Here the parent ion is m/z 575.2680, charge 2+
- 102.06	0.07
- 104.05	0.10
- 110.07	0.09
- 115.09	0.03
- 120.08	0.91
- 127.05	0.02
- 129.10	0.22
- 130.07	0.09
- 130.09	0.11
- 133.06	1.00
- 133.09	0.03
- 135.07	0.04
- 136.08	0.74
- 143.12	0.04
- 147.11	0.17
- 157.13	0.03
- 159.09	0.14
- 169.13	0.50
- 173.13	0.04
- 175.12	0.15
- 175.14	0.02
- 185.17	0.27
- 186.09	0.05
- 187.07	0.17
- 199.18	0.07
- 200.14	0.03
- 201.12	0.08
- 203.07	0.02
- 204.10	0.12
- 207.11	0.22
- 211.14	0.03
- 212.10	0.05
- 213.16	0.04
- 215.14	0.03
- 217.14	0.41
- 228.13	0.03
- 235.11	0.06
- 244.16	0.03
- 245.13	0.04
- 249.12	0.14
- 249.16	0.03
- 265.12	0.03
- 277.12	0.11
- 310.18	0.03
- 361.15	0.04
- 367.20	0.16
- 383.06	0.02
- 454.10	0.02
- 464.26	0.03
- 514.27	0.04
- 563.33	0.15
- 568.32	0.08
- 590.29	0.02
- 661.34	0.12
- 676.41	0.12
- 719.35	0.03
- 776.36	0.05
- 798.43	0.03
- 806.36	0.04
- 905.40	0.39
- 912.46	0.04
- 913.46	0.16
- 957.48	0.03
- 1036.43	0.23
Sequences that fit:
1. IMEDFFGYK, 0.99
Modifications: none; Formula: C55H76N10O15S; Mass error: +0.2 ppm; Backbone bonds with an ion: 8 of 8; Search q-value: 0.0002; Protein: cysteine--tRNA ligase (Tb06.3A7.350, Q585F2); Organism: Trypanosoma brucei; Neutral mass: 1148.521 Da
Fragment matches: {"y1": 147.11, "y2": 310.18, "y3": 367.20, "y4": 514.27, "y5": 661.34, "y6": 776.36, "y7": 905.40, "y8": 1036.43, "b2": 245.13, "y1-18": 129.10, "y1-17": 130.09, "y4-17^2": 249.12, "a2": 217.14, "immonium E": 102.06, "immonium M": 104.05, "immonium F": 120.08, "immonium Y": 136.08}

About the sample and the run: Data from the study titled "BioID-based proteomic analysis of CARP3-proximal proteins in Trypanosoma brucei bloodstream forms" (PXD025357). Organism: Trypanosoma brucei. Recorded for this sample: material: cells; time: bloodstream form. Proteolysis: trypsin. Measurements were performed with Q Exactive as the instrument. The peak lists were processed by MaxQuant, which moves fragments of known charge to their 1+ m/z.